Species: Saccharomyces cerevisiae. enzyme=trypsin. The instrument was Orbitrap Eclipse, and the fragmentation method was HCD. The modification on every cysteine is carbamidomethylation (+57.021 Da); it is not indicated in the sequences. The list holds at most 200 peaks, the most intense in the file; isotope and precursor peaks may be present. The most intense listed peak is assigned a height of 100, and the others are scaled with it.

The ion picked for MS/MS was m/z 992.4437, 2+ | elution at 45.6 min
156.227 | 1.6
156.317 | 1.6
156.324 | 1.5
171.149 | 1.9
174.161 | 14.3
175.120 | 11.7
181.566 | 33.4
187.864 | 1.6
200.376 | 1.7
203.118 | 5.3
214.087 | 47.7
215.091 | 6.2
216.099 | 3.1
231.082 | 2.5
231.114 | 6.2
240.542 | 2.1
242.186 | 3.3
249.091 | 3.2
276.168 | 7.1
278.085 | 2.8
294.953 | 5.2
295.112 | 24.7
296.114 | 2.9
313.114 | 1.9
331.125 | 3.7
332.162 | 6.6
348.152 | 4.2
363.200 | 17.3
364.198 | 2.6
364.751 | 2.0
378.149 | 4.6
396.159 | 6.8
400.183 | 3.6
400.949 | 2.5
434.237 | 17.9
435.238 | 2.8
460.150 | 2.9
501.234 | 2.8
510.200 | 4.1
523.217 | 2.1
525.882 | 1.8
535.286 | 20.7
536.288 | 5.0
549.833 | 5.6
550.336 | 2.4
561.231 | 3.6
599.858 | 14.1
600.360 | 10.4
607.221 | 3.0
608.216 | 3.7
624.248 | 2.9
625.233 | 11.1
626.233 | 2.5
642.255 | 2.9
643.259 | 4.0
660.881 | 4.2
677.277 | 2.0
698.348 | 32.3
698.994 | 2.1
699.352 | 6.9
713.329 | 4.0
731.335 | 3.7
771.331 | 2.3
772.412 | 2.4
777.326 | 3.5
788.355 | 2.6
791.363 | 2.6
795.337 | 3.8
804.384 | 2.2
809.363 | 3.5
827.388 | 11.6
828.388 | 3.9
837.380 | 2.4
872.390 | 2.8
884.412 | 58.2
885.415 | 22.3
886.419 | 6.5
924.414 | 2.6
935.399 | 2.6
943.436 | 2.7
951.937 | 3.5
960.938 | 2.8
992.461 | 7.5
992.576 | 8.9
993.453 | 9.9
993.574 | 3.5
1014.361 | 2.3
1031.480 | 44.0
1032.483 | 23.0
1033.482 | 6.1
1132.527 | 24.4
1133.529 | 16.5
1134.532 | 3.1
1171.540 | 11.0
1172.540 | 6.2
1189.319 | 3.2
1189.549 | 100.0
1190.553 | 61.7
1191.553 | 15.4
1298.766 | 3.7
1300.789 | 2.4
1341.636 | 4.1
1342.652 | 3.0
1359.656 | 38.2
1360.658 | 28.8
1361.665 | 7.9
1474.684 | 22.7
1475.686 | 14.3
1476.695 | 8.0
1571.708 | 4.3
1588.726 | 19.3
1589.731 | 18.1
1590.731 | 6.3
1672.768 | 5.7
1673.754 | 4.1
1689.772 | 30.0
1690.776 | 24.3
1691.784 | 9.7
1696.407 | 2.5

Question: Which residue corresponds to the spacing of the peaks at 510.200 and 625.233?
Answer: The observed gap, 115.033, agrees with the residue mass of aspartate (D), 115.027.

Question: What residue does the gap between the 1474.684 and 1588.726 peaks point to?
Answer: The two peaks differ by 114.042; this matches asparagine (N), residue mass 114.043.

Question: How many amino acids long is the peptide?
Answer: 17 amino acid residues.

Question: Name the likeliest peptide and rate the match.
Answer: FM(+15.99)TNDK(+42.01)GTFGEYTASTR, 0.99

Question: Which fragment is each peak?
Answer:
175.120: y1+
216.099: internal TN
231.082: internal M(+15.99)T-H2O
231.114: b2-CH4SO+
249.091: internal M(+15.99)T
276.168: y2+
295.112: b2+
296.114: b2+ 13C
313.114: internal TND-H2O
331.125: internal TND
332.162: b3-CH4SO+
363.200: y3+
378.149: b3-H2O+
396.159: b3+
400.183: internal NDK(+42.01)
434.237: y4+
435.238: y4+ 13C
501.234: internal TNDK(+42.01)
510.200: b4+
535.286: y5+
536.288: y5+ 13C
561.231: b5-CH4SO+
607.221: b5-H2O+
625.233: b5+
626.233: b5+ 13C
698.348: y6+
699.352: y6+ 13C
731.335: b6-CH4SO+
777.326: b6-H2O+
788.355: b7-CH4SO+
795.337: b6+
827.388: y7+
828.388: y7+ 13C
884.412: y8+
885.415: y8+ 13C
886.419: y8+ 13C2
935.399: b8-H2O+
1031.480: y9+
1032.483: y9+ 13C
1033.482: y9+ 13C2
1132.527: y10+
1133.529: y10+ 13C
1134.532: y10+ 13C2
1171.540: y11-H2O+
1172.540: y11-H2O+ 13C
1189.549: y11+
1190.553: y11+ 13C
1191.553: y11+ 13C2
1341.636: y12-H2O+
1359.656: y12+
1360.658: y12+ 13C
1361.665: y12+ 13C2
1474.684: y13+
1475.686: y13+ 13C
1476.695: y13+ 13C2
1571.708: y14-NH3+
1588.726: y14+
1589.731: y14+ 13C
1590.731: y14+ 13C2
1689.772: y15+
1690.776: y15+ 13C
1691.784: y15+ 13C2

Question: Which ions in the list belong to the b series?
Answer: b2, b3, b4, b5 and b6.

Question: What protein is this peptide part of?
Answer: Sugar phosphate phosphatase (SCY_4201, A6ZM89), residues 7 to 23.

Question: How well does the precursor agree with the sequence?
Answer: That is an error of +2.4 ppm, since the calculated m/z is 992.4413.

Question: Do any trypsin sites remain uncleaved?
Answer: No site was missed.